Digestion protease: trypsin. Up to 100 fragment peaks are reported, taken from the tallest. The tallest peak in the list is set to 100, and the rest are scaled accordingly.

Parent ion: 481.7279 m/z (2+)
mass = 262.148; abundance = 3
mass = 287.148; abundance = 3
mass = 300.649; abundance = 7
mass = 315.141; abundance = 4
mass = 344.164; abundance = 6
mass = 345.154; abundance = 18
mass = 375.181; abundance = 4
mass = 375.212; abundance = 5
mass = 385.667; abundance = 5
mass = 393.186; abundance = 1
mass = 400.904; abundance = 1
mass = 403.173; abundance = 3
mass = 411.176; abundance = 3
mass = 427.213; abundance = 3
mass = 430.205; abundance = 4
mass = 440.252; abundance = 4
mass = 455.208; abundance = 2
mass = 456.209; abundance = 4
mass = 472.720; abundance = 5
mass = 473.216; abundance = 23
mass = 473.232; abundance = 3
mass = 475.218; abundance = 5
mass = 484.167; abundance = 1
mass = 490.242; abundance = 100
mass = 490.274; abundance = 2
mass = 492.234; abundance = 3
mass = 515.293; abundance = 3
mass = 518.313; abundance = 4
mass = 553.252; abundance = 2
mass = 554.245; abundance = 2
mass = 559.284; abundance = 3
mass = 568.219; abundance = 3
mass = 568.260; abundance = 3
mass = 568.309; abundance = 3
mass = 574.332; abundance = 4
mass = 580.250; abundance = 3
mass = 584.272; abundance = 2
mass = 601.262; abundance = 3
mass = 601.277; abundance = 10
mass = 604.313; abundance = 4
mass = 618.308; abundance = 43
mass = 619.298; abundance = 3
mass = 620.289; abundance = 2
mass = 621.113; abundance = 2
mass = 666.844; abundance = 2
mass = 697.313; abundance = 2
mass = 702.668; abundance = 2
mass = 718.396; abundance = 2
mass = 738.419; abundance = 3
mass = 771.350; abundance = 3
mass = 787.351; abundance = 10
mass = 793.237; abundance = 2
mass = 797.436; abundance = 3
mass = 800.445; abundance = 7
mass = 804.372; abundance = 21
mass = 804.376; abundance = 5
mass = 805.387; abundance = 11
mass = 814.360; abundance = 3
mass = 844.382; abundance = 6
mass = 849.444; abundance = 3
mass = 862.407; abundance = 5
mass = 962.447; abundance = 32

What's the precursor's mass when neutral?
961.441 Da, where the mass equals 2 times (m/z − 1.00728).

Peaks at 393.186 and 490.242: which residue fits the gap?
The step is 97.056; proline (P) has residue mass 97.053 and matches it.

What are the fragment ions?
490.242 y4, 618.308 y5, 962.447 precursor, 473.216 b4, 345.154 b3, 601.277 y5-NH3, 787.351 y6-NH3, 300.649 y5-H2O^2+, 844.382 y7-NH3, 804.376 y6, 472.720 precursor-H2O^2+, 315.141 int. WQ, 375.181 y3-H2O, 287.148 int. WQ-CO, 262.148 y2, 455.208 b4-H2O, 393.186 y3

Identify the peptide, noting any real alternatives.
TGWQPMSR
Reliability: secure, 99%
Other candidates: -

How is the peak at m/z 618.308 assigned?
m/z 618.308, ion y5, the last 5 residues (QPMSR), charge 1+.

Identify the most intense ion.
For m/z 490.242, the assignment is y4: the last 4 residues (PMSR), charge 1+.

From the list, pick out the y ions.
y2, y3, y4, y5 and y6.